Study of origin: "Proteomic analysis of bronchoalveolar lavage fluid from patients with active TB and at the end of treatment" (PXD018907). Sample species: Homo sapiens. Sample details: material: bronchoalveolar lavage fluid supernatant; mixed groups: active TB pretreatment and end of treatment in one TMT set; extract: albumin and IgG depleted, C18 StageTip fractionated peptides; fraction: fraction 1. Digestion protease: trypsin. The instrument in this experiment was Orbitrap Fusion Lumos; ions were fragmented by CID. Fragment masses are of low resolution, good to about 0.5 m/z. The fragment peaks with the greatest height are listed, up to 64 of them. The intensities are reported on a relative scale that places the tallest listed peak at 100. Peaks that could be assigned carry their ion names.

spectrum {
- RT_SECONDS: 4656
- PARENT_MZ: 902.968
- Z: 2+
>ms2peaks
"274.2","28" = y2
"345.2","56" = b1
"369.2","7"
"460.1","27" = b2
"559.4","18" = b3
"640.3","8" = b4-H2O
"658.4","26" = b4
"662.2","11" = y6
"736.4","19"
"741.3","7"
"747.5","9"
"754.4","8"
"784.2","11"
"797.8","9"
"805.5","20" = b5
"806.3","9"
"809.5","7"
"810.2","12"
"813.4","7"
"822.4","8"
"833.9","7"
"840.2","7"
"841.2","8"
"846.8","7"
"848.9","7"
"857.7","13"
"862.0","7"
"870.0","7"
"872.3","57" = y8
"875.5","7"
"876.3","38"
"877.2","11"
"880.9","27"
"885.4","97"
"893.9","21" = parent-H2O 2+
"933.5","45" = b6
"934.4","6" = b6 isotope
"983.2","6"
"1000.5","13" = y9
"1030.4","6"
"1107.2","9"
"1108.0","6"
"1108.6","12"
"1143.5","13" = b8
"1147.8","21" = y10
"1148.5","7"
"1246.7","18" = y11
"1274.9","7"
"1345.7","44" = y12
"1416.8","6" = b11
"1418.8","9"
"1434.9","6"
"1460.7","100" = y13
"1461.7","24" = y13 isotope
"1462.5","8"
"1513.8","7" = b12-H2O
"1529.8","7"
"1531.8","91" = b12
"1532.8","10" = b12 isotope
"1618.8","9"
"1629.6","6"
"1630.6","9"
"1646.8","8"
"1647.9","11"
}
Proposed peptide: (tmt)-N(deam)DVVFQPISGEDVR, 0.99
Modified residues: a TMT 6/10/11-plex tag on the N-terminus and deamidation on N1
Elemental formula: C76[13C]4H126N19[15N]O27
Matched intensity: 58%
Protein: Mucin-4 (MUC4, Q99102)
Neutral mass: 1803.921 Da